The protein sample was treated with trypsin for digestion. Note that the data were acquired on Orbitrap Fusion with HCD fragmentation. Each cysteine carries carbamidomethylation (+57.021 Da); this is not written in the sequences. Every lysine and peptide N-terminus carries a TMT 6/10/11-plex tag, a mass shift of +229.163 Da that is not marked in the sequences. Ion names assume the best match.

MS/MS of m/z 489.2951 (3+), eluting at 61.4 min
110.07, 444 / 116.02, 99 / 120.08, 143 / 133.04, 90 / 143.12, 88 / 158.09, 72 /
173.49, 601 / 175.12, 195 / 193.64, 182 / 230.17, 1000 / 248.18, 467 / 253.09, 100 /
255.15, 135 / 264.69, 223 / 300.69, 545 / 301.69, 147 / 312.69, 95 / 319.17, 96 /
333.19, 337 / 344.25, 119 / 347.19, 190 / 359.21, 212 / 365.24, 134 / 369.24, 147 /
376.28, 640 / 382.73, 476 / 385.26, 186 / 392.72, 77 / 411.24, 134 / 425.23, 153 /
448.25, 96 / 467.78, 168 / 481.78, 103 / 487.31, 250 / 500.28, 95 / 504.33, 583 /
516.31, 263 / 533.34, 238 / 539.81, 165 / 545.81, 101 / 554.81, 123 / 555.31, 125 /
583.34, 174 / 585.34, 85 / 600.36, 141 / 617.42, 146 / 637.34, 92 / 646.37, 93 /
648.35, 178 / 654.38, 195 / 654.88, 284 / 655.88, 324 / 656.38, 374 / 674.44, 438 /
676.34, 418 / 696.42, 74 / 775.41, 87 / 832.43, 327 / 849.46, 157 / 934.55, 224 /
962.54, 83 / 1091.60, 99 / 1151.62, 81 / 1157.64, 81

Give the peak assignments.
{"120.08": "imm. F", "133.04": "imm. C(cam)", "193.64": "b1++", "230.17": "cleaved tag", "347.19": "b3++", "376.28": "y1", "425.23": "b5++", "481.78": "b6++", "487.31": "y2-NH3", "504.33": "y2", "516.31": "b2-NH3", "533.34": "b2", "545.81": "b7++", "617.42": "y3", "674.44": "y4", "676.34": "b3-NH3", "775.41": "b4-NH3", "832.43": "b5-NH3", "849.46": "b5", "934.55": "a6", "962.54": "b6"}

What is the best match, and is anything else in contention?
RFCVGLQK - 99%

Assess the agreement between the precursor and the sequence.
m/z (calc) = 489.2953; error = -0.4 ppm.

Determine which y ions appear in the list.
y1, y2, y3 and y4.

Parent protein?
Creatine kinase M-type (CKM, Q5XLD3), residues 252 to 259; it is shared, with other genes numbering 1.